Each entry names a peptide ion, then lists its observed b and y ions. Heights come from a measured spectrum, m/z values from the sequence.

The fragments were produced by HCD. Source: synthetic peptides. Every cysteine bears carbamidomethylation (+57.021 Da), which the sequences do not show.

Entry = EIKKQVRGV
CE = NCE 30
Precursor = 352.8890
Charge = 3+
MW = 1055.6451
# m/z (Th)	Relative	Ion
118.086	5	y1
175.108	4	y2
314.195	38	b5^2
331.209	52	y3
343.719	22	y6^2
407.767	66	y7^2
430.277	100	y4
464.309	11	y8^2
470.290	42	b8^2
558.336	66	y5
686.431	37	y6
//

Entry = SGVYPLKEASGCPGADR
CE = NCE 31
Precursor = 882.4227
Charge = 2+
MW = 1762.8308
# m/z (Th)	Relative	Ion
175.119	19	y1
244.129	50	b3
361.183	1	y3
407.193	6	b4
504.245	7	b5
515.257	19	y5
574.262	24	y11^2
617.329	4	b6
630.804	6	y12^2
675.288	4	y6
679.330	100	y13^2
732.309	15	y7
745.424	2	b7
760.862	49	y14^2
810.396	2	y15^2
819.341	27	y8
838.907	2	y16^2
874.467	7	b8
890.378	45	y9
945.504	5	b9
1019.421	73	y10
1147.516	36	y11
1260.600	15	y12
1357.653	80	y13
1520.716	4	y14
//

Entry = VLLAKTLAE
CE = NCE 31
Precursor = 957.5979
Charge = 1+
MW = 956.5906
# m/z (Th)	Relative	Ion
213.160	53	b2
219.098	4	y2
326.244	82	b3
397.281	57	b4
525.376	29	b5
561.324	44	y5
626.424	100	b6
632.361	22	y6
739.508	46	b7
745.445	12	y7
810.545	42	b8
//

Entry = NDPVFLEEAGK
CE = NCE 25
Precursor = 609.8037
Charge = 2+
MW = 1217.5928
# m/z (Th)	Relative	Ion
204.134	2	y2
230.077	23	b2
275.171	2	y3
327.130	5	b3
404.214	2	y4
426.198	4	b4
495.269	100	y9^2
533.257	6	y5
552.782	5	y10^2
573.267	3	b5
646.341	10	y6
686.351	1	b6
793.409	26	y7
892.477	6	y8
989.530	39	y9
//

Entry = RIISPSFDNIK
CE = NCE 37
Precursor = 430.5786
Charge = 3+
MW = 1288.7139
# m/z (Th)	Relative	Ion
147.113	24	y1
260.197	15	y2
270.192	52	b2
374.240	17	y3
383.277	63	b3
410.714	2	y7^2
470.309	100	b4
489.267	25	y4
636.335	18	y5
654.393	7	b6
723.367	21	y6
820.420	4	y7
//

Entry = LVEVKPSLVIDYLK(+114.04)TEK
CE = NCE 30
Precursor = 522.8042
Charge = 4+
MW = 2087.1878
# m/z (Th)	Relative	Ion
147.113	27	y1
213.160	60	b2
276.155	9	y2
310.174	8	y4^2
342.202	14	b3
366.716	7	y5^2
377.203	30	y3
433.771	5	b8^2
448.248	15	y6^2
483.305	5	b9^2
505.761	5	y7^2
562.303	14	y8^2
597.361	13	b11^2
619.341	100	y4
732.425	43	y5
735.434	28	b13^2
753.451	45	b7
866.535	20	b8
895.488	28	y6
965.603	14	b9
1010.515	59	y7
1123.599	17	y8
1193.714	9	b11
//

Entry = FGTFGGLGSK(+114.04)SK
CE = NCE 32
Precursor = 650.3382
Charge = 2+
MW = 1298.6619
# m/z (Th)	Relative	Ion
147.113	5	y1
205.097	26	b2
234.145	7	y2
306.145	23	b3
424.235	2	y8^2
476.283	10	y3
497.769	8	y9^2
548.293	3	y10^2
563.315	12	y4
576.804	3	y11^2
620.336	46	y5
733.420	16	y6
790.442	34	y7
847.463	100	y8
994.532	39	y9
1095.579	6	y10
1152.601	10	y11
//

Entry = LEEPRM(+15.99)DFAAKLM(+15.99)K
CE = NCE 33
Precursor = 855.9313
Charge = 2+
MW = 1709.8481
# m/z (Th)	Relative	Ion
147.113	17	y1
243.134	27	b2
294.148	100	y2
372.177	7	b3
407.232	63	y3
535.327	13	y4
553.253	7	b9^2
588.771	3	b10^2
606.364	33	y5
625.330	10	b5
652.819	13	b11^2
670.347	40	y11^2
709.361	63	b12^2
734.868	17	y12^2
887.393	27	b7
1034.461	10	b8
1105.498	27	b9
1176.535	53	b10
1304.630	30	b11
1417.714	17	b12
//

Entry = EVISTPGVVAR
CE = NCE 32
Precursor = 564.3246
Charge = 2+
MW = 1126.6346
# m/z (Th)	Relative	Ion
175.119	6	y1
229.118	36	b2
246.156	2	y2
299.687	11	y6^2
342.202	5	b3
345.224	4	y3
350.211	3	y7^2
444.293	2	y4
501.314	8	y5
598.367	100	y6
699.415	22	y7
786.447	79	y8
899.531	47	y9
//